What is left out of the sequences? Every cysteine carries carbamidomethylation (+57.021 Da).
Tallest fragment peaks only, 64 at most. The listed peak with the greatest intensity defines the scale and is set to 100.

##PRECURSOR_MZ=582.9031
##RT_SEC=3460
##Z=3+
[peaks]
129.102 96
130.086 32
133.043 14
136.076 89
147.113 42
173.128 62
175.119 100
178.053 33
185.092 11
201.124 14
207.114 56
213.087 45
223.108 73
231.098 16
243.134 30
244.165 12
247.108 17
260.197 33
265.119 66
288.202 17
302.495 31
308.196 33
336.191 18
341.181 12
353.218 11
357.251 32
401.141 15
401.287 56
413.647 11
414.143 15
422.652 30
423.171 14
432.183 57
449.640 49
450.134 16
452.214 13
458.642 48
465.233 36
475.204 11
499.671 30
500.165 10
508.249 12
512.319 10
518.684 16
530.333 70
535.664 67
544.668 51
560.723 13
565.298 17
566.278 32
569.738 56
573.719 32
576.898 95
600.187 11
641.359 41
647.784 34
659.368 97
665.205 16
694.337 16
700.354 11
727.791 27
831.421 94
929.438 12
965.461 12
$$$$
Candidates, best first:
1. EYCGVPGDGDEELLR and a calcium ion in place of two protons (+37.947 Da), position not fixed by the fragments | fairly high
Protein match: Protein AMBP (AMBP, P02760) | Residues: 335-349
Peak annotations: 175.119: y1, 288.202: y2, 401.287: y3, 530.333: y4, 659.368: y5, 831.421: y7, 569.738: y10 2+, 647.784: y12 2+, 727.791: y13 2+, 512.319: y4-H2O, 641.359: y5-H2O, 265.119: a2, 576.898: parent-H2O 3+, 133.043: immonium C(cam), 136.076: immonium Y

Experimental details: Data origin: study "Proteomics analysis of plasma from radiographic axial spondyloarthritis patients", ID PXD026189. The sample is from Homo sapiens. Conditions of this sample: material: depleted plasma; treatment: adalimumab; clinical group: axial spondyloarthritis, non-responder. Digestion enzyme: trypsin. Which instrument? Q Exactive HF.